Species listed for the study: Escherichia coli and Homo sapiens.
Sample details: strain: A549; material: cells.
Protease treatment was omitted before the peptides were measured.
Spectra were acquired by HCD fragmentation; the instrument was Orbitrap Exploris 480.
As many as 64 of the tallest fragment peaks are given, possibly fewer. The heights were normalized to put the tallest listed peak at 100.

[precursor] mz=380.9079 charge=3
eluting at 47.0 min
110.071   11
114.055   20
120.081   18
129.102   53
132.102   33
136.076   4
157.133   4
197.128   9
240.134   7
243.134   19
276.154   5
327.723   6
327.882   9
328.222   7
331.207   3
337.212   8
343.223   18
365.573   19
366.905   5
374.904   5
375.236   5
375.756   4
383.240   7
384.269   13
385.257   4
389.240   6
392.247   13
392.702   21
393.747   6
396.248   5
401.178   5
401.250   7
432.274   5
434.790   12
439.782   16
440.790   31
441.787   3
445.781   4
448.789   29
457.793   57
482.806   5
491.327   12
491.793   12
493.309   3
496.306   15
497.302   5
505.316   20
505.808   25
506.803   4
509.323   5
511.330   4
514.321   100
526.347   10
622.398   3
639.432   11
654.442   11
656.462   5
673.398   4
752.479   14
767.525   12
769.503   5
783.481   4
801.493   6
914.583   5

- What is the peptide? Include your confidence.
  (+42.01)-ALKRIQKEL
ID confidence: 0.99
Alternative assignments: none in contention

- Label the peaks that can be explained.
  114.06: b1, 132.10: y1, 243.13: y2-H2O, 343.22: y8^3, 374.90: prec-H2O^3, 375.24: prec-NH3^3, 389.24: y3, 393.75: y6^2, 432.27: b7-NH3^2, 440.79: b7^2, 448.79: y7-H2O^2, 457.79: y7^2, 496.31: b8-H2O^2, 505.32: b8^2, 526.35: int. KRIQ, 752.48: b6, 914.58: y7